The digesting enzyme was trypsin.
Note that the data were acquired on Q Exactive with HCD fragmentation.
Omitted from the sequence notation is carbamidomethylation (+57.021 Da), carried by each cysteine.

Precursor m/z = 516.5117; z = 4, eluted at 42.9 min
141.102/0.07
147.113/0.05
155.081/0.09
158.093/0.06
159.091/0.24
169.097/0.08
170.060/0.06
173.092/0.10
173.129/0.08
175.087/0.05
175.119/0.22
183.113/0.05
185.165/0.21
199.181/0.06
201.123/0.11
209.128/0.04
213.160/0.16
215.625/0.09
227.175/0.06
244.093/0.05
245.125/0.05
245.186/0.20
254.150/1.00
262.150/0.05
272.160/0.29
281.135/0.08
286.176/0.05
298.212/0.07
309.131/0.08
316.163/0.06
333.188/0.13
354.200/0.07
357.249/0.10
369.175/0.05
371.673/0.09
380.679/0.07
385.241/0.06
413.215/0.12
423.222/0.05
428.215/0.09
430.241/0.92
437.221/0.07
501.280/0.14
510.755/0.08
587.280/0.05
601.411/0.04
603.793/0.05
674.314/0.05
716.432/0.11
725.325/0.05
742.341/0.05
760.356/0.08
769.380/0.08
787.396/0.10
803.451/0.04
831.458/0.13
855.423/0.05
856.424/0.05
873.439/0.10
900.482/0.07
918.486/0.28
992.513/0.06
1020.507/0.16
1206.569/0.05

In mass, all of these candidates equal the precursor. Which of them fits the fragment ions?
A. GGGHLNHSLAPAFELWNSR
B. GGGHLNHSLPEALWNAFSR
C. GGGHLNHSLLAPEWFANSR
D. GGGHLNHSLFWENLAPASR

Choice D, GGGHLNHSLFWENLAPASR. b and y ions matched to peaks: 7 for A, 7 for B, 7 for C and 16 for D.

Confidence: 0.99
Fragment ions: 141.102: int. AP-CO | 158.093: y1-NH3 | 159.091: imm. W | 169.097: int. AP | 173.129: int. SL-CO | 175.119: y1 | 183.113: int. SL-H2O | 201.123: int. SL | 215.625: y4^2 | 244.093: int. EN | 245.125: y2-NH3 | 262.150: y2 | 281.135: a4 | 309.131: b4 | 316.163: y3-NH3 | 333.188: y3 | 371.673: b8-H2O^2 | 380.679: b8^2 | 413.215: y4-NH3 | 428.215: b9-H2O^2 | 430.241: y4 | 437.221: b9^2 | 501.280: y5 | 510.755: b10^2 | 587.280: y10-NH3^2 | 603.793: b11^2 | 725.325: b13^2 | 742.341: b8-H2O | 760.356: b8 | 855.423: b9-H2O | 856.424: b9-H2O M+1 | 873.439: b9 | 992.513: a10 | 1020.507: b10 | 1206.569: b11